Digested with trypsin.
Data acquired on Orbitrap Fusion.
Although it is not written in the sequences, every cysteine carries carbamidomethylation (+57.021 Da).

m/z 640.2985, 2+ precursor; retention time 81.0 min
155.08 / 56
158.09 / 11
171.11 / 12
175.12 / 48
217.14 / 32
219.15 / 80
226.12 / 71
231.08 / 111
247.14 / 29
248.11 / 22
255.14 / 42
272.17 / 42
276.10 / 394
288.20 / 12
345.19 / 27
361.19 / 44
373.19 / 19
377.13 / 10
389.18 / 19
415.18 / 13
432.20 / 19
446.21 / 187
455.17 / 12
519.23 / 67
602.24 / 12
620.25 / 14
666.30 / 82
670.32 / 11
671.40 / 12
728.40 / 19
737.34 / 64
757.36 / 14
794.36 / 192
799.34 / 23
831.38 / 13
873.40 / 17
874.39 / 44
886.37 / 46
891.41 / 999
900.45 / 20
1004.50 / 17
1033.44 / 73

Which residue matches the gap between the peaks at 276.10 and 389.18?
The gap comes to 113.08. The residue that fits is leucine or isoleucine (L/I), residue mass 113.08.

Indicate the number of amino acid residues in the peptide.
12 residues in total.

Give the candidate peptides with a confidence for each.
SGMIPGAFSCPR [0.99]

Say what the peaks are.
155.08 internal-PG
158.09 y1-NH3
175.12 y1
226.12 internal-PGA
248.11 a3
255.14 y2-NH3
272.17 y2
276.10 b3
361.19 a4
389.18 b4
415.18 y3-NH3
432.20 y3
446.21 y8²⁺
519.23 y4
620.25 internal-PGAFSC
666.30 y5
737.34 y6
794.36 y7
873.40 y8-H2O
874.39 y8-NH3
891.41 y8
1004.50 y9